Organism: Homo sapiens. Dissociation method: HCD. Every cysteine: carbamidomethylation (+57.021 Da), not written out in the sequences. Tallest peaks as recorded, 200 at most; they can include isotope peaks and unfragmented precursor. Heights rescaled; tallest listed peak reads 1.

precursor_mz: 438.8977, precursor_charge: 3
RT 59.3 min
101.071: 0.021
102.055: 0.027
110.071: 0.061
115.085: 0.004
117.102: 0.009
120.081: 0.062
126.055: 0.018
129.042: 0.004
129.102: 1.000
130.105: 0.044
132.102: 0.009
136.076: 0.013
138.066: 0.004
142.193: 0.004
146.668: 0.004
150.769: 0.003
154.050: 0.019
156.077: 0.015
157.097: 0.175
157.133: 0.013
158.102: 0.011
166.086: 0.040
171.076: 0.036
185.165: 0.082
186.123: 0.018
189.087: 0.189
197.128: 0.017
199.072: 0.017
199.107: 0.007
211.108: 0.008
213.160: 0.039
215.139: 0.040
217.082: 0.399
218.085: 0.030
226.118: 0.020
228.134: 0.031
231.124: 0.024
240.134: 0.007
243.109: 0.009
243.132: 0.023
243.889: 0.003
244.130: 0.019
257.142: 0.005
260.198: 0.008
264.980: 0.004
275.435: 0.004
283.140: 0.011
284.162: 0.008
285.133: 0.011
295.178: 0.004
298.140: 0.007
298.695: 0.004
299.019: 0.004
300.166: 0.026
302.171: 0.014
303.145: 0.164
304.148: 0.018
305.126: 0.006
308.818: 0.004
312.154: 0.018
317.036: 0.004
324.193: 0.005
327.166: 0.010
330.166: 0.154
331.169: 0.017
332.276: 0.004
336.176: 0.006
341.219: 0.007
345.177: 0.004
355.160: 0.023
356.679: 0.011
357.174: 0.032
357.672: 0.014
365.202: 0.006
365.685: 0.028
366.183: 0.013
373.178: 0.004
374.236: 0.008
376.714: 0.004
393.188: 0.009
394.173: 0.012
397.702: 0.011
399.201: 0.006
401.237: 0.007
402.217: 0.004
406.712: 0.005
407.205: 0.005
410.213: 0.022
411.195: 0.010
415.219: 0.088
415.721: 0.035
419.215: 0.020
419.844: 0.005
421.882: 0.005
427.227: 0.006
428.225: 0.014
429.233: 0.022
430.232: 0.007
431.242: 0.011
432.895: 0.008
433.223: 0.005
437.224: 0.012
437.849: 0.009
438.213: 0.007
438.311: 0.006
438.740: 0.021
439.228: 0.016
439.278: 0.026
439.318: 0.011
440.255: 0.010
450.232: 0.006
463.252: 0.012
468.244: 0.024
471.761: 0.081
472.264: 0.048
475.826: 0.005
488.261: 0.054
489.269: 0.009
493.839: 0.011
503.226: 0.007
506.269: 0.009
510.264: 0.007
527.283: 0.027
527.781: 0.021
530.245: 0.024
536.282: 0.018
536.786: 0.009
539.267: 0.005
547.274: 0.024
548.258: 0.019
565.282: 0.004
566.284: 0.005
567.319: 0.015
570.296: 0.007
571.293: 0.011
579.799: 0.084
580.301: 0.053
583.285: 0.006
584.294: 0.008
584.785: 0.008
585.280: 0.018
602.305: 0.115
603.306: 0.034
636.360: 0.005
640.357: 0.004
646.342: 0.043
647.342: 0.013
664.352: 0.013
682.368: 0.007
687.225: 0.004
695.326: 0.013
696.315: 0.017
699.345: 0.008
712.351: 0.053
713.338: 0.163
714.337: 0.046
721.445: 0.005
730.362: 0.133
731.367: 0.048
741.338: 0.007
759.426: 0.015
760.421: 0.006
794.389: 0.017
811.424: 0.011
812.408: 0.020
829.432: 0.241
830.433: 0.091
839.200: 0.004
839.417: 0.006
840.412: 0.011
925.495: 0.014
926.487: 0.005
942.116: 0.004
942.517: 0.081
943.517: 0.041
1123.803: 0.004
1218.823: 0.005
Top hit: GVSEIVQNGKHF, confident
Mods: none | Formula: C58H91N17O18 | Calculated monoisotopic mass: 1313.6728 Da | Precursor error: -1.2 ppm | Intensity explained: 81% | Backbone bonds with an ion: 10 of 11 | From protein: Fatty acid-binding protein, liver (FABP1, P07148) | Taxon: Homo sapiens
Annotated peaks: a2 129.102; internal SE 217.082; y7 829.432; internal SE-CO 189.087; b2 157.097; y2 303.145; y6-NH3 713.338; internal SEI 330.166; y6 730.362; y5 602.305; y7 isotope 830.433; y7 2+ 415.219; y10 2+ 579.799; internal IV-CO 185.165; y8 942.517; y8 2+ 471.761; immonium F 120.081; immonium H 110.071; y4 488.261; y10 2+ isotope 580.301; y6 isotope 731.367; y8 2+ isotope 472.264; y6-NH3 isotope 714.337; a2 isotope 130.105; y8 isotope 943.517; internal EI-CO 215.139; y1 166.086; internal IV 213.160; y7 2+ isotope 415.721; y5 isotope 603.306; y6-NH3 2+ 357.174; internal VQ 228.134; internal SE isotope 218.085; y6 2+ 365.685; immonium E 102.055; y9-H2O 2+ 527.283; internal NGK 300.166; b5-H2O 468.244; internal EI 243.132; b4-H2O 355.160; internal VSEI 429.233; immonium Q 101.071; y9-H2O 2+ isotope 527.781; b3-H2O 226.118; y7-NH3 812.408; b3 244.130; y5-NH3 585.280; y9 2+ 536.282; internal SEI-H2O 312.154; y2 isotope 304.148; internal GK 186.123; internal SEI isotope 331.169; internal SE-H2O 199.072; b6-H2O 567.319; internal QNGK 428.225; y8-NH3 925.495; y6 2+ isotope 366.183; y8-NH3 2+ 463.252; internal NGKH 437.224; y3 431.242; y2-H2O 285.133; b2 isotope 158.102; y9 2+ isotope 536.786; internal QN 243.109; y4 isotope 489.269; prec-H2O 3+ 432.895; internal IVQ 341.219; internal VQNG 399.201; prec-NH3 3+ 433.223